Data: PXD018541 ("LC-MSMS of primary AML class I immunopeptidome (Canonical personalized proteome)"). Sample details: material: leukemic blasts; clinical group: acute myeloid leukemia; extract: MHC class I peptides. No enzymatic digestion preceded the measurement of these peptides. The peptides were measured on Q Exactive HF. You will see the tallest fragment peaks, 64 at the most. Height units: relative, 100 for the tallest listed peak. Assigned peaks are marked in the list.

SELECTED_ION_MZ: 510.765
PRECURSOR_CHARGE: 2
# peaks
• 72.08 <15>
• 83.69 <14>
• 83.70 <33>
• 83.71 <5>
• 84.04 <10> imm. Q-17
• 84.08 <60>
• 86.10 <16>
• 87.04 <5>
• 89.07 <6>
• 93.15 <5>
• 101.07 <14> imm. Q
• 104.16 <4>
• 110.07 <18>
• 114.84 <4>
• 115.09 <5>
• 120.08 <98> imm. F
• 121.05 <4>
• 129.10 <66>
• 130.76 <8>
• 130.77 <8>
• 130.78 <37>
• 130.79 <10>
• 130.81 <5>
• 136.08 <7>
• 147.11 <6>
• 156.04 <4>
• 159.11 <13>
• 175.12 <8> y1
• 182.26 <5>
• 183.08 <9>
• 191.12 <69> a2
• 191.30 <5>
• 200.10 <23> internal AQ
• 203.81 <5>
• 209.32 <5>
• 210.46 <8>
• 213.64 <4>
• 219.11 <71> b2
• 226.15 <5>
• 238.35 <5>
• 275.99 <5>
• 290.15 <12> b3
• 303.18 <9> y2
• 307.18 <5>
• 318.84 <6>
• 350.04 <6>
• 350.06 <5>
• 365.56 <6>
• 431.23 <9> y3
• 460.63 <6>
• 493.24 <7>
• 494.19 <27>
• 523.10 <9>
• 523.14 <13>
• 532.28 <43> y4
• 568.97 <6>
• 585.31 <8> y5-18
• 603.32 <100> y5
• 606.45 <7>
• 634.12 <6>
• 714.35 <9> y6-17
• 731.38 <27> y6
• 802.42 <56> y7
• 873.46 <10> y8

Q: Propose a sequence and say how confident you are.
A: FAAQATQQR
Posterior probability: 99%

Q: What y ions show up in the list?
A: y1, y2, y3, y4, y5, y6, y7 and y8.

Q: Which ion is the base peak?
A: For m/z 603.32, the assignment is y5: the last 5 residues (ATQQR), charge 1+.